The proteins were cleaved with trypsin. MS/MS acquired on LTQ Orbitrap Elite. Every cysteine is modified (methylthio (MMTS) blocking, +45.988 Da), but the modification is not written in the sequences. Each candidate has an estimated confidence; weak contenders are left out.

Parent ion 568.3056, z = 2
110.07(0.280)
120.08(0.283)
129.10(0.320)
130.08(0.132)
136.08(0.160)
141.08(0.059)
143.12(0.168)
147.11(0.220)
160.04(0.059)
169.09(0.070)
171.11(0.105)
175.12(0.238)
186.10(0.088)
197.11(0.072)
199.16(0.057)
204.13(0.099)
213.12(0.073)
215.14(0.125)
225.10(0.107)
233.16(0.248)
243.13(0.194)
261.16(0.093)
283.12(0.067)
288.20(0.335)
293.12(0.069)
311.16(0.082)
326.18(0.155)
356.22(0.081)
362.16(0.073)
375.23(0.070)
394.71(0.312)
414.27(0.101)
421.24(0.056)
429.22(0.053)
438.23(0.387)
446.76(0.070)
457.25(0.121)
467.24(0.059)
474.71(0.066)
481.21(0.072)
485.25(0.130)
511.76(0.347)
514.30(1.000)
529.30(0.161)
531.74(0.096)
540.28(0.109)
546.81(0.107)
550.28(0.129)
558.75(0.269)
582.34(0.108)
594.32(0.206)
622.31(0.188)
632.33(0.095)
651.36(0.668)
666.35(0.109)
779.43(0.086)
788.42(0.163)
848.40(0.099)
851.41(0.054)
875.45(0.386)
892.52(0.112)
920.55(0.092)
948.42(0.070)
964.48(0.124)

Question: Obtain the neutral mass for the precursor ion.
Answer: 1134.597 Da, which is the difference m/z − 1.00728 multiplied by 2.

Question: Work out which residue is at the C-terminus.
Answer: R, arginine.

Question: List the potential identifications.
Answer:
1) LFSHHPELR: confident

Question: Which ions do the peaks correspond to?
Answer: Imm-H 110.07; Imm-F 120.08; y1 175.12; int. EL-CO 215.14; int. SH 225.10; a2 233.16; int. EL 243.13; b2 261.16; y2 288.20; y5++ 326.18; int. SHH 362.16; y6++ 394.71; y7-H2O++ 429.22; y7++ 438.23; a4 457.25; b4-H2O 467.24; b4 485.25; y8++ 511.76; y4 514.30; a5 594.32; b5 622.31; y5 651.36; y6 788.42; y7 875.45